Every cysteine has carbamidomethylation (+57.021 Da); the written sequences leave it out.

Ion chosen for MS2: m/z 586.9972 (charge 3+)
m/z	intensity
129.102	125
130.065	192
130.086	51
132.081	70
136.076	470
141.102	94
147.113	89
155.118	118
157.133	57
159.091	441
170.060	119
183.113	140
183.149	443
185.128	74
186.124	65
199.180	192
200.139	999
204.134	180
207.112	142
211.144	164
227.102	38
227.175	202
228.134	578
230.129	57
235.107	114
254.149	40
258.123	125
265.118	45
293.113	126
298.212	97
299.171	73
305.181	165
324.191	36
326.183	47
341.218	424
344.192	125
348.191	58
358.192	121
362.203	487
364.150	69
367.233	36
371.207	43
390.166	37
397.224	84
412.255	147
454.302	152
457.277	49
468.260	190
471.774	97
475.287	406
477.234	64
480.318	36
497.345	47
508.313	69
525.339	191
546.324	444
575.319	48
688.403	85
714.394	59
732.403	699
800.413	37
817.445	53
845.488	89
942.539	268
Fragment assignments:
y1 +K: 147.113
y2 +G: 204.134
y3 +T: 305.181
y4 +G: 362.203
y5 +I: 475.287
y6 +A: 546.324
y7 +W: 732.403
y8 +I: 845.488
y9 +P: 942.539
y9(2+): 471.774
b2 +NI: 228.134
b3 +I: 341.218
b4 +L: 454.302
b5 +A: 525.339
b6 +Y: 688.403
b7 +E: 817.445
y1-18: 129.102
y1-17: 130.086
y2-18: 186.124
y4-18: 344.192
y5-18: 457.277
y7-18: 714.394
y7-17(2+): 358.192
b3-17: 324.191
b5-17: 508.313
b7-17: 800.413
a2: 200.139
a5: 497.345
internal-LA-28: 157.133
internal-PI-28: 183.149
internal-LA: 185.128
internal-II-28: 199.180
internal-AY-28: 207.112
internal-PI: 211.144
internal-EP: 227.102
internal-II: 227.175
internal-WA-28: 230.129
internal-AY: 235.107
internal-WA: 258.123
internal-YE-28: 265.118
internal-YE: 293.113
internal-ILA: 298.212
internal-LAY: 348.191
internal-AYE: 364.150
internal-IWA: 371.207
internal-YEP: 390.166
internal-PIW: 397.224
internal-PIWA: 468.260
internal-LAYE: 477.234
Y immonium: 136.076
W immonium: 159.091
Peptide: NIILAYEPIWAIGTGK, probability 99%
Mods: none; Error: -1.0 ppm; Intensity explained: 89%; Cleavages seen: 14 of 15; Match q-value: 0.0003; Precursor neutral mass: 1757.970 Da

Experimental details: Proteolysis: trypsin. Mass spectrometer Q Exactive, fragmentation HCD.